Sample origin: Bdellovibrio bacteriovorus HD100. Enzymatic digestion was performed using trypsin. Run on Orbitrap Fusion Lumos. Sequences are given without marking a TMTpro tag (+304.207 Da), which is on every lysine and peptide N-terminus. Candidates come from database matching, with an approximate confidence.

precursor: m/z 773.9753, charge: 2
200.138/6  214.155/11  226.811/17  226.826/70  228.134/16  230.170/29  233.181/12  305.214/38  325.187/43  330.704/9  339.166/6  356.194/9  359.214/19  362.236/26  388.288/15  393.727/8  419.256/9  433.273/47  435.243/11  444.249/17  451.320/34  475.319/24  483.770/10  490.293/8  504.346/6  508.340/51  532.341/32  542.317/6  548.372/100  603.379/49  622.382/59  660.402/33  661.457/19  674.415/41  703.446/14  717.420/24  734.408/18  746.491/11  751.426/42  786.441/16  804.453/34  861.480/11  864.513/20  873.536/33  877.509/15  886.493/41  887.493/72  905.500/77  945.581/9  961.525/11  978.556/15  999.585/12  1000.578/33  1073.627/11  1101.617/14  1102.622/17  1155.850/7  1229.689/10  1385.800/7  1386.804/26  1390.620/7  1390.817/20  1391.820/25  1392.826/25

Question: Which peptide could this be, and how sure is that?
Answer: GLQAPDIPK, near certain

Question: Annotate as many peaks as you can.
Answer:
mz,ion
451.32,y1
548.37,y2
661.46,y3
873.54,y5
362.24,b1
475.32,b2
603.38,b3
674.42,b4
886.49,b6
999.59,b7
305.21,cleaved tag
Probable co-eluting peptide: QVQGSTPVQLNLENGK [z=3] - y2 508.34, b2 532.34, y3 622.38, b3 660.40, b4 717.42, y4 751.43, b5 804.45, y5 864.51, b6 905.50, y6 978.56, b8 1101.62